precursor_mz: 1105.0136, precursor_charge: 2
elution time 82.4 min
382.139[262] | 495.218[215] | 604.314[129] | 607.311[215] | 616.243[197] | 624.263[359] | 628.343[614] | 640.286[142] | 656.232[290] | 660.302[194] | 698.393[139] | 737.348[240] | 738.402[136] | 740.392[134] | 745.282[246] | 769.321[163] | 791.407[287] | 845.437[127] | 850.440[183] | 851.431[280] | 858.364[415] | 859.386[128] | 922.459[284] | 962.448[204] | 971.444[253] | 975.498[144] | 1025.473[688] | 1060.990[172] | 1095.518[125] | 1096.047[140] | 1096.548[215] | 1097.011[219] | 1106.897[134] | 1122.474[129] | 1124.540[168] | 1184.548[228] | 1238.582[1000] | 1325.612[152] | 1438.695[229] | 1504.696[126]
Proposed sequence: [Formyl]-GQC[Propionamide]DLELINVC[Propionamide]NENSLFK
P(correct): 0.40
Close rivals: another sequence or form (prob. 0.60)
Observed mass: 2208.013 Da
Assignments: y10 1238.582, y8 1025.473, b7 858.364, y7 851.431, b8 971.444, b6 745.282, b10 1184.548, b5 616.243, y9 1124.540, y14-NH3²⁺ 845.437

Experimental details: Species sampled: Homo sapiens. Experimental condition: material: cerebral cortex; clinical group: chronic traumatic encephalopathy; extract: sarkosyl-insoluble fraction. Cleavage enzyme: trypsin. Acquired on timsTOF Pro.